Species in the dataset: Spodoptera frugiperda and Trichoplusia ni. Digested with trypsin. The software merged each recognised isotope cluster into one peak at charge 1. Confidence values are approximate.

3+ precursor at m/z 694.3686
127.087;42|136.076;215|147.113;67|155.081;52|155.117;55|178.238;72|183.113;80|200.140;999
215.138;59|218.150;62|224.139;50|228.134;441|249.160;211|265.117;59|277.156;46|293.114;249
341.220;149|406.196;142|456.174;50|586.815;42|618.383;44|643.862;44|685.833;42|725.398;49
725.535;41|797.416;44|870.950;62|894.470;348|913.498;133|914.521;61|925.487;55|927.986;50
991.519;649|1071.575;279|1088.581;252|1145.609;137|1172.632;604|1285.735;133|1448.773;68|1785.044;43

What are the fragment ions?
| m/z | ion |
|---|---|
| 147.113 | y1 +K |
| 218.150 | y2 +A |
| 618.383 | y6 |
| 913.498 | y9 +GTH |
| 1071.575 | y11 +GT |
| 1172.632 | y12 +T |
| 586.815 | y12 2+ |
| 1285.735 | y13 +L |
| 1448.773 | y14 +Y |
| 870.950 | y16 2+ +YE |
| 228.134 | b2 +NI |
| 341.220 | b3 +L |
| 200.140 | a2 |
| 215.138 | internal LT |
| 249.160 | internal LY-CO |
| 265.117 | internal YE-CO |
| 277.156 | internal LY |
| 293.114 | internal YE |
| 406.196 | internal LYE |
| 456.174 | internal YEY |
| 136.076 | imm. Y |

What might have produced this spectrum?
NILYEYLTGTGTHSVTLAK
Certainty: secure, 99%